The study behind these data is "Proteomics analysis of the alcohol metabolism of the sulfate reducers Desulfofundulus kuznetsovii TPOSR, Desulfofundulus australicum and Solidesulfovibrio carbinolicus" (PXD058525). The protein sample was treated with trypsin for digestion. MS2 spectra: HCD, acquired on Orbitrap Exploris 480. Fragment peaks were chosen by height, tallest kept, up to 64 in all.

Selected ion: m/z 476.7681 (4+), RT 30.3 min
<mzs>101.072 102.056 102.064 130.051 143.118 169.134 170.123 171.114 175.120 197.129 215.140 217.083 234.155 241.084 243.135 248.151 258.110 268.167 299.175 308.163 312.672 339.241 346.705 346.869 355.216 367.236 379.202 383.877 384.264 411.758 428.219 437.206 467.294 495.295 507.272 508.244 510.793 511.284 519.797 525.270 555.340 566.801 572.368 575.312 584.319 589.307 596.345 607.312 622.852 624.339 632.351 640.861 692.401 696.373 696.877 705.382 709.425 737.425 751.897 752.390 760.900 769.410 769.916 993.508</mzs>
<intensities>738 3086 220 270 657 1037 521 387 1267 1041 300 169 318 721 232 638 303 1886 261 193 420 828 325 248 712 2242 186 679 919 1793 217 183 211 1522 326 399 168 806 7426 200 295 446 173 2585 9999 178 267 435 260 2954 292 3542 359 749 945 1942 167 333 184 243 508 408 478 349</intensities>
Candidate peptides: {"PVAVQELESELHQLRR": "near certain, 99%"}
Modified residues: none | Chemical formula: C82H138N26O26 | Calculated mass: 1903.0276 Da | Precursor mass error: +8.3 ppm | Matched intensity: 87% | Backbone bonds with an ion: 11 of 15 | Measured neutral mass: 1903.043 Da
Labelled peaks: 175.120 (y1); 572.368 (y4); 709.425 (y5); 355.216 (y5 2+); 411.758 (y6 2+); 519.797 (y8 2+); 346.869 (y8 3+); 584.319 (y9 2+); 640.861 (y10 2+); 705.382 (y11 2+); 769.410 (y12 2+); 197.129 (b2); 268.167 (b3); 367.236 (b4); 495.295 (b5); 624.339 (b6); 737.425 (b7); 555.340 (y4-NH3); 692.401 (y5-NH3); 346.705 (y5-NH3 2+); 510.793 (y8-H2O 2+); 511.284 (y8-NH3 2+); 575.312 (y9-H2O 2+); 632.351 (y10-NH3 2+); 696.373 (y11-H2O 2+); 760.900 (y12-NH3 2+); 607.312 (b6-NH3); 169.134 (a2); 339.241 (a4); 596.345 (a6); 143.118 (internal-VA-CO); 171.114 (internal-VA); 215.140 (internal-EL-CO); 217.083 (internal-ES); 243.135 (internal-EL); 258.110 (internal-QE); 299.175 (internal-AVQ); 428.219 (internal-AVQE); 101.072 (immonium Q); 102.056 (immonium E); 696.877 (y11-H2O 2+ 13C); 769.916 (y12 2+ 13C)